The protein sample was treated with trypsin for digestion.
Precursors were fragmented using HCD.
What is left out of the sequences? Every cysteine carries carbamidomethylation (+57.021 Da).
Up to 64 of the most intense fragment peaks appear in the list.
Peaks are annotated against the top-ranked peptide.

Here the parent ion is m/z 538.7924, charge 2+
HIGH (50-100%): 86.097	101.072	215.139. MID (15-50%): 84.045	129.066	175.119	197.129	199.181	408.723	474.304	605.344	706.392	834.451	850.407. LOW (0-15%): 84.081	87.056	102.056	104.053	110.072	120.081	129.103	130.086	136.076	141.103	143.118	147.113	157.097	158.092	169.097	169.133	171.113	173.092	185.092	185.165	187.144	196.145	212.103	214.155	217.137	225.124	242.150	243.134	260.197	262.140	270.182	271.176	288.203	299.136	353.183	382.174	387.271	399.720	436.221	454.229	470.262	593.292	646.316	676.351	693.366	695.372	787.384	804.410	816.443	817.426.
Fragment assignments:
84.05	E-H2O immonium
86.10	L/I immonium
101.07	Q immonium
102.06	a1
104.05	M immonium
158.09	y1-NH3
175.12	y1
214.16	int IQ-CO
215.14	a2
225.12	b2-H2O
242.15	int IQ
243.13	b2
271.18	y2-NH3
288.20	y2
353.18	b3-H2O
387.27	y3
408.72	y7-H2O 2+
454.23	b4-H2O
474.30	y4
605.34	y5
706.39	y6
816.44	y7-H2O
817.43	y7-NH3
834.45	y7
Rank 1: EIQTMSVLR
Confidence in the match: 99%
Also possible: nothing close
Modifications: none
Chemical formula: C45H81N13O15S
Theoretical neutral mass: 1075.5696 Da
Share of listed intensity explained: 61%
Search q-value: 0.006
Neutral mass: 1075.570 Da
Stretches of unproven order: E1-I2